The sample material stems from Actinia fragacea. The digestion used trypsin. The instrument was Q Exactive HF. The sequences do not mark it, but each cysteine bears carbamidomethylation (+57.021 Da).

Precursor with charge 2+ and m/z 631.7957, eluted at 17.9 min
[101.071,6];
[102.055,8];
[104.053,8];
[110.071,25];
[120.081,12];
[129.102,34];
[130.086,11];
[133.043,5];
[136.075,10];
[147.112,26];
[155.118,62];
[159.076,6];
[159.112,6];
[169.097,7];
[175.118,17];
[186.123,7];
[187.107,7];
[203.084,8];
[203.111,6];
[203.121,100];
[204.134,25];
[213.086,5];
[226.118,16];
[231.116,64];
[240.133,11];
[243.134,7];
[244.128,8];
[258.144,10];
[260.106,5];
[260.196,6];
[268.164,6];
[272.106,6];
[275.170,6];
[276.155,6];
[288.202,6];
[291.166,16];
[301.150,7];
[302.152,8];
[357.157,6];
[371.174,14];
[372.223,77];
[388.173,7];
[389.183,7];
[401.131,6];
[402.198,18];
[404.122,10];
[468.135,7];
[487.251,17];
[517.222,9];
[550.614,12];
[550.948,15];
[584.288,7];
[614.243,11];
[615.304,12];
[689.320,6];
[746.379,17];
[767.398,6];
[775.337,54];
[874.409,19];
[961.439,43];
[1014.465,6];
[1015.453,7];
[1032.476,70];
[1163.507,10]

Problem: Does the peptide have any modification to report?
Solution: No.

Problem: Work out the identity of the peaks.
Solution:
147.112 → y1 +K
275.170 → y2 +Q
372.223 → y3 +P
487.251 → y4 +D
615.304 → y5 +Q
775.337 → y6 +C
388.173 → y6++
874.409 → y7 +V
961.439 → y8 +S
302.152 → b3 +LMG
389.183 → b4 +S
129.102 → y1-H2O
130.086 → y1-NH3
258.144 → y2-NH3
371.174 → b4-H2O
226.118 → internal GSV-H2O
244.128 → internal GSV
404.122 → internal CQD
101.071 → Q immonium
104.053 → M immonium
133.043 → C(cam) immonium

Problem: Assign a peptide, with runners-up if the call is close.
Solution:
- LMGSVCQDPQK (98%)